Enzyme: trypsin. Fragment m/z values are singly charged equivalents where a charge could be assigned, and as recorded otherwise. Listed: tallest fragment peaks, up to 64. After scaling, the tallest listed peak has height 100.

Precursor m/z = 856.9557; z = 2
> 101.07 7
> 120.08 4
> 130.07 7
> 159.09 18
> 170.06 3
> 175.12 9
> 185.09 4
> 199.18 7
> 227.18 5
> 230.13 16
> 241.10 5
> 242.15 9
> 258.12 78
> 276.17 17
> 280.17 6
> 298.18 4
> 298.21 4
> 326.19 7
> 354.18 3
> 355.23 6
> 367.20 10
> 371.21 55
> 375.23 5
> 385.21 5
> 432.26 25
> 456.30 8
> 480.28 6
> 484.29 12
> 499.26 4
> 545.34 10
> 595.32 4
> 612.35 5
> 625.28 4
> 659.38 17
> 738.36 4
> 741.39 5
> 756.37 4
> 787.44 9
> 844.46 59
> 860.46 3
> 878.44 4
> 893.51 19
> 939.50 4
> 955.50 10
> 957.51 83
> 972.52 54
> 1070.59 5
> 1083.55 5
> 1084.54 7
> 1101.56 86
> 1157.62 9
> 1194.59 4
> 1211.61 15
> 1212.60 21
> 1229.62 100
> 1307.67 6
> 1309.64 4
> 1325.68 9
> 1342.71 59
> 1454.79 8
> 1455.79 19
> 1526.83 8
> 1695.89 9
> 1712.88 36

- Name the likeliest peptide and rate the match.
  WALLQEQGQNLGVTR
Estimated confidence: very strong, 99%

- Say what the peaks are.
  175.12	y1
276.17	y2
375.23	y3
432.26	y4
545.34	y5
659.38	y6
787.44	y7
844.46	y8
972.52	y9
1101.56	y10
1229.62	y11
1342.71	y12
1455.79	y13
1526.83	y14
258.12	b2
371.21	b3
484.29	b4
612.35	b5
741.39	b6
955.50	y9-17
1083.55	y10-18
1084.54	y10-17
1211.61	y11-18
1212.60	y11-17
1325.68	y12-17
595.32	b5-17
230.13	a2
456.30	a4
199.18	int LL-28
227.18	int LL
242.15	int LQ
298.21	int ALL
355.23	int LLQ
101.07	immonium Q
159.09	immonium W